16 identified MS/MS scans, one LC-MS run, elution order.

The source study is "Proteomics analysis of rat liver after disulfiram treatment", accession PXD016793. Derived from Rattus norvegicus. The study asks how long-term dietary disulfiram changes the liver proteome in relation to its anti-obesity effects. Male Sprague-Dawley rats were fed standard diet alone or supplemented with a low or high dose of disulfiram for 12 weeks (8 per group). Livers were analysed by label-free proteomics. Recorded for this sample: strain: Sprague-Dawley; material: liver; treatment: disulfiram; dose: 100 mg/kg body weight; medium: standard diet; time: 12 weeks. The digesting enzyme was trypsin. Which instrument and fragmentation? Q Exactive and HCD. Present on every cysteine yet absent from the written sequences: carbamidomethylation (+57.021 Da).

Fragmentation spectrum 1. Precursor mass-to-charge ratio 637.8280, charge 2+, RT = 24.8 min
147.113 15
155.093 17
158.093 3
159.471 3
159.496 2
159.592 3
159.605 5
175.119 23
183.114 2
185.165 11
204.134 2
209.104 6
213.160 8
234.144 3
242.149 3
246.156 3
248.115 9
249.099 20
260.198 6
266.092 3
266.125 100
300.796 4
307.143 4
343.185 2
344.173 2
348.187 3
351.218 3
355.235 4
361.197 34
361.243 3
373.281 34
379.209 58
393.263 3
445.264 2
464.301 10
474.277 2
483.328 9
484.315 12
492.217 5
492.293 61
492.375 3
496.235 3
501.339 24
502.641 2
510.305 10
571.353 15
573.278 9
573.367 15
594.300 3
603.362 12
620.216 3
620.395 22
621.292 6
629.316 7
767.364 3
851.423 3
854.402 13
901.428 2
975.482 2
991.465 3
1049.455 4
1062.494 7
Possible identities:
  VIAHSQYQNSK (probable, 90%)
Identified fragments:
147.113  y1
185.165  a2
213.160  b2
234.144  y2
348.187  y3
496.235  y8^2
621.292  y5-H2O
629.316  p-NH3^2
767.364  y6
854.402  y7
991.465  y8
1062.494  y9

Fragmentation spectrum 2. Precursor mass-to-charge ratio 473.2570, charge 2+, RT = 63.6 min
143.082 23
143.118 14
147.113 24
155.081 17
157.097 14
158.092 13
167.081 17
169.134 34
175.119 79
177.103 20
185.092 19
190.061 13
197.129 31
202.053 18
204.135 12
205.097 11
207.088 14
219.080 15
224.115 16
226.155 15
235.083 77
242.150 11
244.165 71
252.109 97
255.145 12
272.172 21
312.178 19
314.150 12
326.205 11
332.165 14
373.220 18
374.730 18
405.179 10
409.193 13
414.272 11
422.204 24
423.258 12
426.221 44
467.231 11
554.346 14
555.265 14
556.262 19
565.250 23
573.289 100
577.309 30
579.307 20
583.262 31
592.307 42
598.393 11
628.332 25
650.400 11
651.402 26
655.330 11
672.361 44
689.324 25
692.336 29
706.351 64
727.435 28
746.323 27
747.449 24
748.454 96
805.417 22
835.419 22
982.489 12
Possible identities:
  AM[Oxidation]EAIGLPK (probable, 90%)
Identified fragments:
147.113  y1
155.081  b2-CH4SO
219.080  b2
226.155  y2-H2O
244.165  y2
414.272  y4
598.393  y6
727.435  y7
Likely also present: NHPSFYVFNHR [z=3] - y1 175.119, b2 252.109, y2 312.178, y3 426.221, y4 573.289, b5 583.262, y5 672.361, b6 746.323, y6 835.419, y7 982.489

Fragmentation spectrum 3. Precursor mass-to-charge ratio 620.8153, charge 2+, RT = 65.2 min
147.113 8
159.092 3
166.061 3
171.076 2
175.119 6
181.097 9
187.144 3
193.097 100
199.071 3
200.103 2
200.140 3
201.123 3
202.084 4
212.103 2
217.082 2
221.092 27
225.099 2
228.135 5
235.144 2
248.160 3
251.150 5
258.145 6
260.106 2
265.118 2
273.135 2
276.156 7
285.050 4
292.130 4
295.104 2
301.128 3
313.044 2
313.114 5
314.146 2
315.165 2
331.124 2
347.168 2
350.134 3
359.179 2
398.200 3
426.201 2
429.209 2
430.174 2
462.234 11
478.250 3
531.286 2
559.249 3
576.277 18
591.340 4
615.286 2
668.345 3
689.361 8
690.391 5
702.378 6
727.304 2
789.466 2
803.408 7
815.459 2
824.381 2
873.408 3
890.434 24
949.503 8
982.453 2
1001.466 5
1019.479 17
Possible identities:
  YQCVVLTETK (probable, 90%)
Identified fragments:
147.113  y1
248.160  y2
292.130  b2
478.250  y4
591.340  y5
690.391  y6
789.466  y7
949.503  y8
Likely also present: GYESNINWEK [z=2] - b2 221.092, y2 276.156, b3 350.134, y3 462.234, y4 576.277, y5 689.361, y6 803.408, y7 890.434, y8 1019.479

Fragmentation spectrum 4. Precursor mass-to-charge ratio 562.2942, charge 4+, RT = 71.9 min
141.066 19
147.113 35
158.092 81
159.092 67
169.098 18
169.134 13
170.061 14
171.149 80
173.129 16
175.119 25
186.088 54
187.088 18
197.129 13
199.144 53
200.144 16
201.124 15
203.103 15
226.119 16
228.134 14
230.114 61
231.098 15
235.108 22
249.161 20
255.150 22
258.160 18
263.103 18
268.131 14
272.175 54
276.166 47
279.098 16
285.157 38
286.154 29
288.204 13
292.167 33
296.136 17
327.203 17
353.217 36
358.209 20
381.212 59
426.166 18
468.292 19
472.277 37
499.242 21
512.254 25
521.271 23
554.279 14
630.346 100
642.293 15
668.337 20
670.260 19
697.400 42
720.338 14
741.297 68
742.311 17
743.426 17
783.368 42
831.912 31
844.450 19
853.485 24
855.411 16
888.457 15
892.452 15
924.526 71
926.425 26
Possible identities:
  NAVWLSTIHHDQPM[Oxidation]KPLDK (probable, 90%)
Identified fragments:
147.113  y1
158.092  a2
159.092  imm(W)
186.088  b2
268.131  b3-NH3
285.157  b3
472.277  y4
831.912  y14^2
844.450  y7
888.457  y15^2

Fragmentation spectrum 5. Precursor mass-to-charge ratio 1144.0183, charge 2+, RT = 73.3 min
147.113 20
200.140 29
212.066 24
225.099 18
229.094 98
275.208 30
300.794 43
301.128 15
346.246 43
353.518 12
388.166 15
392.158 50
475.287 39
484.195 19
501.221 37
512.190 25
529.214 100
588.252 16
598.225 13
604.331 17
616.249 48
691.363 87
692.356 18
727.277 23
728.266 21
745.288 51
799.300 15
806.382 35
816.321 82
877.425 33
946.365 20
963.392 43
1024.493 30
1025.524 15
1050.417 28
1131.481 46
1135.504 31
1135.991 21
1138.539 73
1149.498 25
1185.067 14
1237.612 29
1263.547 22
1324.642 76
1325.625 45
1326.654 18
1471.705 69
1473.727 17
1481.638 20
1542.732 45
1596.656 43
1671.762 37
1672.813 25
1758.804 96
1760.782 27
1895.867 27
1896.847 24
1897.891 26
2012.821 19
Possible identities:
  NNYHSEAFSVNFADSEEAKK (confident, 99%)
Identified fragments:
147.113  y1
200.140  internal AK
212.066  b2-NH3
225.099  internal HS
229.094  b2
275.208  y2
301.128  internal YH
346.246  y3
392.158  b3
475.287  y4
501.221  a4
512.190  b4-NH3
529.214  b4
588.252  a5
598.225  b5-H2O
604.331  y5
616.249  b5
691.363  y6
727.277  b6-H2O
728.266  b6-NH3
745.288  b6
799.300  b7-NH3
806.382  y7
816.321  b7
877.425  y8
946.365  b8-NH3
963.392  b8
1024.493  y9
1050.417  b9
1131.481  b10-H2O
1135.504  p-NH3^2
1138.539  y10
1149.498  b10
1237.612  y11
1263.547  b11
1324.642  y12
1471.705  y13
1481.638  b13
1542.732  y14
1596.656  b14
1671.762  y15
1758.804  y16
1895.867  y17
2012.821  b18

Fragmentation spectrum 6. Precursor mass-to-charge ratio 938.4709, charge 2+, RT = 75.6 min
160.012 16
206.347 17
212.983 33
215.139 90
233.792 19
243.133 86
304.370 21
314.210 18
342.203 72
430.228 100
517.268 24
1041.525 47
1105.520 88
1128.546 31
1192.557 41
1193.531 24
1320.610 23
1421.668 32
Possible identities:
  EIVLTQSPTTM[Oxidation]AASPGEK (probable, 90%)
Identified fragments:
215.139  a2
243.133  b2
314.210  a3
342.203  b3
430.228  y4
517.268  y5
1041.525  y11-CH4SO
1105.520  y11
1192.557  y12
1320.610  y13
1421.668  y14

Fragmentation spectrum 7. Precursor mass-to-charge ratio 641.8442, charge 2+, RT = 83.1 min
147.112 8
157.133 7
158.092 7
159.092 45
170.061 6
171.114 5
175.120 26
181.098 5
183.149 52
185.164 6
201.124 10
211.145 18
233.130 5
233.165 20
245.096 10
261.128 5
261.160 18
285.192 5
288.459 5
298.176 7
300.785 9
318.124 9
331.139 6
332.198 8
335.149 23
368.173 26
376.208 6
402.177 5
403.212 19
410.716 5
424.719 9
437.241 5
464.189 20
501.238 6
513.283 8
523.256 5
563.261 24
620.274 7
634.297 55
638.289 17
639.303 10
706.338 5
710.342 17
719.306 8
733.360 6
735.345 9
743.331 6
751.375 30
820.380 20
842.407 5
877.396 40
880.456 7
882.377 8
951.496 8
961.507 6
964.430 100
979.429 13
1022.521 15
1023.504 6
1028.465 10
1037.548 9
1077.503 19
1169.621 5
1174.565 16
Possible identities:
  IFAAGLASGANYK (probable, 90%)
Identified fragments:
147.112  y1
233.165  a2
261.160  b2
332.198  b3
403.212  y8-H2O^2
639.303  y6
710.342  y7
880.456  y9
951.496  y10
1022.521  y11

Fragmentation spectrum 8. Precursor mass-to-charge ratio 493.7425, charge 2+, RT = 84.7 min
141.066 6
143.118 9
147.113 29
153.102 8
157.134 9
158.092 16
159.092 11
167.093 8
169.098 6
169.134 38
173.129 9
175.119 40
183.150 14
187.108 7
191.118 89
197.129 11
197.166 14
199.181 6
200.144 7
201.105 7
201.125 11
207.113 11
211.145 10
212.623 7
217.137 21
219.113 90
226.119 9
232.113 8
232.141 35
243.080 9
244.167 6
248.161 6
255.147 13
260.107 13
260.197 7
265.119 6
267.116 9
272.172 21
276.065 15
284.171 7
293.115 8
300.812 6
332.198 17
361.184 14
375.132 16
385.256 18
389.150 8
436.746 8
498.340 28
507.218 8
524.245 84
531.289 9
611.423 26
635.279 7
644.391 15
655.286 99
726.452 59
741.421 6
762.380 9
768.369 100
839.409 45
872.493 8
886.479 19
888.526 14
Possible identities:
  FALMYEGR (confident, 99%)
Identified fragments:
158.092  y1-NH3
175.119  y1
191.118  a2
201.105  b2-H2O
219.113  b2
232.141  y2
265.119  internal YE-CO
293.115  internal YE
332.198  b3
361.184  y3
507.218  y4-NH3
524.245  y4
655.286  y5
768.369  y6
839.409  y7

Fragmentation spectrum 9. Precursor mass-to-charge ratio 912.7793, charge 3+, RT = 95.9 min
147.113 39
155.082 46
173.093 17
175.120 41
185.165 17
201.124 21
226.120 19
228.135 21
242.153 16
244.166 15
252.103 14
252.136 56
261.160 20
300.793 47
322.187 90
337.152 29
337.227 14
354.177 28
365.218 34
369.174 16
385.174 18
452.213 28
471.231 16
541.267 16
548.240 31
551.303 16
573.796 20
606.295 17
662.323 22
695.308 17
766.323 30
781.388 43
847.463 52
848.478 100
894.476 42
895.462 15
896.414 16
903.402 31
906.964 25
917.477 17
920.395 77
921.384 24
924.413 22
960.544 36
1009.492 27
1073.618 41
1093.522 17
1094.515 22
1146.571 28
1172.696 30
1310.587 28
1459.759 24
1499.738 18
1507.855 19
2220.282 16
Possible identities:
  GPPLWEEDPGAKDVVHIDSEKDFR (probable, 90%)
Identified fragments:
155.082  b2
175.120  y1
226.120  internal PGA
252.136  b3
322.187  y2
337.227  a4
365.218  b4
551.303  b5
662.323  b6-H2O
781.388  y6
896.414  y7
906.964  y16^2
924.413  b8
1009.492  y8
1093.522  y19^2
1146.571  y9

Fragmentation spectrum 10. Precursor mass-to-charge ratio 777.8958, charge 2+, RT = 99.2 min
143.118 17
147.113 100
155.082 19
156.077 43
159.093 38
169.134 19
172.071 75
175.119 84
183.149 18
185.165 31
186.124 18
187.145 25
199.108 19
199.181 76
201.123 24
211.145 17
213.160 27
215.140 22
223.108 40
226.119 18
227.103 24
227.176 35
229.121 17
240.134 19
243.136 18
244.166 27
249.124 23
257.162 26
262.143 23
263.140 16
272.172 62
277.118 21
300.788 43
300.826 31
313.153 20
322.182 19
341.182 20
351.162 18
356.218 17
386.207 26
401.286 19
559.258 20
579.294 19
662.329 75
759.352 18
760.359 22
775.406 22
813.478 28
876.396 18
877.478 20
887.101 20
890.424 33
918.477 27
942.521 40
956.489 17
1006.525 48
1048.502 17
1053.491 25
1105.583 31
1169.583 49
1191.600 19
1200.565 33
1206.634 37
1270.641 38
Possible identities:
  GNITYETM[Oxidation]VEILR (confident, 99%)
Identified fragments:
172.071  b2
175.119  y1
257.162  a3
386.207  b4
401.286  y3
813.478  y7-CH4SO
877.478  y7
942.521  y8-CH4SO
1006.525  y8
1105.583  y9-CH4SO
1169.583  y9
1206.634  y10-CH4SO
1270.641  y10

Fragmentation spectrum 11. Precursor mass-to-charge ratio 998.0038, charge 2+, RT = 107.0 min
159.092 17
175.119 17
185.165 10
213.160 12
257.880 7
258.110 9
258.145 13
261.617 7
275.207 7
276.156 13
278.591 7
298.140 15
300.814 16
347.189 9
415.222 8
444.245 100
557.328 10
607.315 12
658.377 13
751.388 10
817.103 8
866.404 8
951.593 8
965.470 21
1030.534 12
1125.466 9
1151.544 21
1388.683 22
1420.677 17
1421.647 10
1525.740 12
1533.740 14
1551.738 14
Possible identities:
  LVEQHGSDVWWTLPAEK (confident, 99%)
Identified fragments:
159.092  imm(W)
185.165  a2
213.160  b2
258.110  internal EQ
258.145  y2-H2O
276.156  y2
298.140  internal PAE
347.189  y3
444.245  y4
557.328  y5
607.315  b5
658.377  y6
866.404  b8
965.470  b9
1030.534  y8
1151.544  b10
1388.683  y12
1420.677  b12-H2O
1421.647  b12-NH3
1525.740  y13
1533.740  b13-H2O
1551.738  b13

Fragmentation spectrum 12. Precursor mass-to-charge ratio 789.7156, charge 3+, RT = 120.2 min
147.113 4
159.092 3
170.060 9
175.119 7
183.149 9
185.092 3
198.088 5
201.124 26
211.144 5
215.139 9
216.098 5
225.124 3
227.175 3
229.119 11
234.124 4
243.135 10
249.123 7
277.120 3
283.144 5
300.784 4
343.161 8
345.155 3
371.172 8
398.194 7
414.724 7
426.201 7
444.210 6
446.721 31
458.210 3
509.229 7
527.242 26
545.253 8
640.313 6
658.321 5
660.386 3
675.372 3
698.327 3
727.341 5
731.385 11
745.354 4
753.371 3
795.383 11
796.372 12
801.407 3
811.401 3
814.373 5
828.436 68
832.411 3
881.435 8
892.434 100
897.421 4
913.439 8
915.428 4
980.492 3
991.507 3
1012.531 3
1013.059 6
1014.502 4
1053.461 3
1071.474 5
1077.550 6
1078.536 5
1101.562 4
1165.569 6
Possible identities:
  DINTTPICSSLSSVPPTFQM[Oxidation]R (confident, 99%)
Identified fragments:
175.119  y1
183.149  internal PI-CO
198.088  internal NT-H2O
201.124  a2
211.144  internal PI
216.098  internal NT
229.119  b2
249.123  internal TF
343.161  b3
371.172  internal PIC
398.194  y6^2
414.724  y7-CH4SO^2
426.201  b4-H2O
444.210  b4
446.721  y7^2
458.210  internal PICS
527.242  b5-H2O
545.253  b5
658.321  internal PICSSL
698.327  y5
731.385  y6-CH4SO
795.383  y6
828.436  y7-CH4SO
892.434  y7
897.421  b8-H2O
915.428  b8
991.507  y8
1071.474  b10-H2O
1078.536  y9
1101.562  y10-CH4SO
1165.569  y10

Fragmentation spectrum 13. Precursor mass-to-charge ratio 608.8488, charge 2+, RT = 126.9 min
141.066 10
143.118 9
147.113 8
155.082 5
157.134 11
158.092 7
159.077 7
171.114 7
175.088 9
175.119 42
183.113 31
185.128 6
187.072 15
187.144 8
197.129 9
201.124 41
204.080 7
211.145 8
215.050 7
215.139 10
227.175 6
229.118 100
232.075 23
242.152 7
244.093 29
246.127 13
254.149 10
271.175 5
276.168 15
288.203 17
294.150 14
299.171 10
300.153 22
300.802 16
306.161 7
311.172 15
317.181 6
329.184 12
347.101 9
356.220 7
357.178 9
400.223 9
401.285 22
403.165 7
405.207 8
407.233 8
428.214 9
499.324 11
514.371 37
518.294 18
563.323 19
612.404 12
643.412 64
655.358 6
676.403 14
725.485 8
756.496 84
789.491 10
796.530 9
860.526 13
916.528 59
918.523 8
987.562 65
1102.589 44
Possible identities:
  ADGLAIIGVLM[Oxidation]K (probable, 90%)
Identified fragments:
147.113  y1
159.077  a2
187.072  b2
244.093  b3
294.150  y2
329.184  a4
357.178  b4
407.233  y3
428.214  b5
499.324  y5-CH4SO
563.323  y5
612.404  y6-CH4SO
676.403  y6
789.491  y7
796.530  y8-CH4SO
860.526  y8
Likely also present: LDACLELLIR [z=2] - y1 175.119, b2 229.118, y2 288.203, b3 300.153, y3 401.285, y4 514.371, y5 643.412, y6 756.496, y7 916.528, y8 987.562, y9 1102.589

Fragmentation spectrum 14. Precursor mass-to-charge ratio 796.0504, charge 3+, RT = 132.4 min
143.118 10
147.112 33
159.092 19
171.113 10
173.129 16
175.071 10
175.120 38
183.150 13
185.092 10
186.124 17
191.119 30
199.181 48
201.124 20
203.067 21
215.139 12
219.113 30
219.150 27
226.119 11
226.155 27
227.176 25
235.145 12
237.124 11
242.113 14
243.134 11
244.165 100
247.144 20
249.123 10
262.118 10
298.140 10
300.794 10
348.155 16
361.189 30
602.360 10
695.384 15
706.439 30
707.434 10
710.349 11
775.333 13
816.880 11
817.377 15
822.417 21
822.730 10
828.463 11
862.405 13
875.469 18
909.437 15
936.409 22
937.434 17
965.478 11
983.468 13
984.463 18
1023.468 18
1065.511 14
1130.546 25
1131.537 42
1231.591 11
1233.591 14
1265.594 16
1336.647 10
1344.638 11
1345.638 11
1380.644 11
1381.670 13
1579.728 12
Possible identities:
  DSLGSFSIQDASLQDWEFGKR (probable, 90%)
Identified fragments:
159.092  imm(W)
175.071  a2
175.120  y1
203.067  b2
298.140  b3-H2O
822.417  y6
937.434  y7
1065.511  y8
1336.647  y11
1579.728  y13

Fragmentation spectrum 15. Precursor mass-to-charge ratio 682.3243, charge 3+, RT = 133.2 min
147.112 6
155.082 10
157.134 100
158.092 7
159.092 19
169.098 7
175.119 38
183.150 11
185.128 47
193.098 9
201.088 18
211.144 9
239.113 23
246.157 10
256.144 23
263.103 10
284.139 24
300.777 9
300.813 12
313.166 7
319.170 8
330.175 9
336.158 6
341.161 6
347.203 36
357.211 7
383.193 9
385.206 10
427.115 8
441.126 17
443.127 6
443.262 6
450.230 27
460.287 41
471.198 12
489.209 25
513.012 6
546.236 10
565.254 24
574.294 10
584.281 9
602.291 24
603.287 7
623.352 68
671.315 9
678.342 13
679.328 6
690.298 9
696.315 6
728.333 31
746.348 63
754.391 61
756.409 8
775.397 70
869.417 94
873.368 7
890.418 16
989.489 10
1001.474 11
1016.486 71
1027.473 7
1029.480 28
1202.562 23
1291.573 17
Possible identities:
  HTSYISGPWFDMYLTAR (confident, 99%)
Identified fragments:
155.082  internal GP
158.092  y1-NH3
159.092  imm(W)
175.119  y1
239.113  b2
246.157  y2
256.144  internal PW-CO
263.103  internal FD
284.139  internal PW
330.175  y3-NH3
336.158  b6-H2O^2
341.161  internal GPW
347.203  y3
443.262  y4-NH3
460.287  y4
471.198  b4-H2O
489.209  b4
546.236  internal PWFD
574.294  a5
584.281  b5-H2O
602.291  b5
623.352  y5
671.315  b6-H2O
728.333  b7-H2O
746.348  b7
754.391  y6
869.417  y7
1016.486  y8
1029.480  b9
1202.562  y9
1291.573  b11

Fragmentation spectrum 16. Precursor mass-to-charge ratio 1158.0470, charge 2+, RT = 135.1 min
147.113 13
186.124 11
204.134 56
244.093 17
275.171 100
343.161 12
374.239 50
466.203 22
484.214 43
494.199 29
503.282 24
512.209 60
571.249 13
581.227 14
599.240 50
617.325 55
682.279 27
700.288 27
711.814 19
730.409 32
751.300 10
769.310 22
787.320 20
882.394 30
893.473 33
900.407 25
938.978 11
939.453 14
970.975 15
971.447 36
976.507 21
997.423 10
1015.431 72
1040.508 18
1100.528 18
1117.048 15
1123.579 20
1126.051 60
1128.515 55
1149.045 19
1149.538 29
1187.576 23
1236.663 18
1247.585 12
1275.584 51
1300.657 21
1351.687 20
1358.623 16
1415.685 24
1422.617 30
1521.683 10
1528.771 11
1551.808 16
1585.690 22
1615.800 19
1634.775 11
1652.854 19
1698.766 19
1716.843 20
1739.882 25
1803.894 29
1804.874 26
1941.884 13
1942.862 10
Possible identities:
  DGTTHSTSLDLFM[Oxidation]YLNEVAGK (confident, 99%)
Identified fragments:
147.113  y1
186.124  y2-H2O
204.134  y2
244.093  internal NE
275.171  y3
343.161  internal NEV
374.239  y4
484.214  a5
494.199  b5-H2O
503.282  y5
512.209  b5
571.249  a6
581.227  b6-H2O
599.240  b6
617.325  y6
682.279  b7-H2O
700.288  b7
711.814  b13^2
730.409  y7
769.310  b8-H2O
787.320  b8
882.394  b9-H2O
893.473  y8
900.407  b9
938.978  y17-CH4SO^2
970.975  y17^2
976.507  y9-CH4SO
997.423  b10-H2O
1015.431  b10
1040.508  y9
1100.528  y20^2
1123.579  y10-CH4SO
1126.051  p-CH4SO^2
1128.515  b11
1149.045  p-H2O^2
1149.538  p-NH3^2
1187.576  y10
1236.663  y11-CH4SO
1247.585  a12
1275.584  b12
1300.657  y11
1351.687  y12-CH4SO
1358.623  b13-CH4SO
1415.685  y12
1422.617  b13
1521.683  b14-CH4SO
1528.771  y13
1551.808  y14-CH4SO
1585.690  b14
1615.800  y14
1634.775  b15-CH4SO
1652.854  y15-CH4SO
1698.766  b15
1716.843  y15
1739.882  y16-CH4SO
1803.894  y16